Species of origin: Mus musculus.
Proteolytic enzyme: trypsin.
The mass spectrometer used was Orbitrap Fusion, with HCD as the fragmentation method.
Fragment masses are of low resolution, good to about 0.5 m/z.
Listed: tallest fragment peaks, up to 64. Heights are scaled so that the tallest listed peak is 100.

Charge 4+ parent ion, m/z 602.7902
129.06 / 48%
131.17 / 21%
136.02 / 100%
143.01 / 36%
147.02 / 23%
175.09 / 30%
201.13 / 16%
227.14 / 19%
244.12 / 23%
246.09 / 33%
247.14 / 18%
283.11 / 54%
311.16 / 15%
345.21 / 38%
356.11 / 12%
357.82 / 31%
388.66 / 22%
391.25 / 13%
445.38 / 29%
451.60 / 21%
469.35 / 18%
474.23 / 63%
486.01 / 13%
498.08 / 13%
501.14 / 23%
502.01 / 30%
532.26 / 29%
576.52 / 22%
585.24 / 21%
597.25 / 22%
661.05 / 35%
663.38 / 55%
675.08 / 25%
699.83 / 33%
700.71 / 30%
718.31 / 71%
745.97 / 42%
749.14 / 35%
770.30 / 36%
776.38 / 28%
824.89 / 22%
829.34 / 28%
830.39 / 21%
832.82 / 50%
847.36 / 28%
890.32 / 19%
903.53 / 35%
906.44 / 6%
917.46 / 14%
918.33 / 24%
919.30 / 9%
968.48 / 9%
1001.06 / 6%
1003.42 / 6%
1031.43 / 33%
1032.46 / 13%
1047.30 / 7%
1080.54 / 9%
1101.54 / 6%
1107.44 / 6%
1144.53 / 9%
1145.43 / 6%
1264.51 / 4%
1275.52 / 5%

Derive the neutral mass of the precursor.
Taking the proton mass 1.00728 off the m/z and then multiplying by 4 gives 2407.132 Da.

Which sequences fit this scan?
YFDGLREKAPSPEAEDEEVAR
Match probability: 0.99
Other contenders: -

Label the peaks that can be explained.
136.02 -> imm Y | 175.09 -> y1 | 246.09 -> y2 | 283.11 -> a2 | 311.16 -> b2 | 345.21 -> y3 | 474.23 -> y4 | 585.24 -> y5-H2O | 718.31 -> y6 | 745.97 -> b13++ | 749.14 -> y20+++ | 829.34 -> y7-H2O or y15++ | 847.36 -> y7 | 903.53 -> b16++ | 918.33 -> y8 | 919.30 -> y8 isotope | 1047.30 -> y9 | 1080.54 -> b9 | 1144.53 -> y10 | 1145.43 -> y10 isotope | 1264.51 -> b11

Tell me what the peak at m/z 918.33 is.
m/z 918.33 is labelled y8, which refers to the last 8 residues (AEDEEVAR), charge 1+.

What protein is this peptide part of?
Retinol dehydrogenase 13 (Rdh13, Q8CEE7), residues 287 to 307.

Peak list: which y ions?
y1, y2, y3, y4, y6, y7, y8, y9, y10 and y20.

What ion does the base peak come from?
m/z 136.02 is assigned as imm Y, that is, the immonium ion of tyrosine.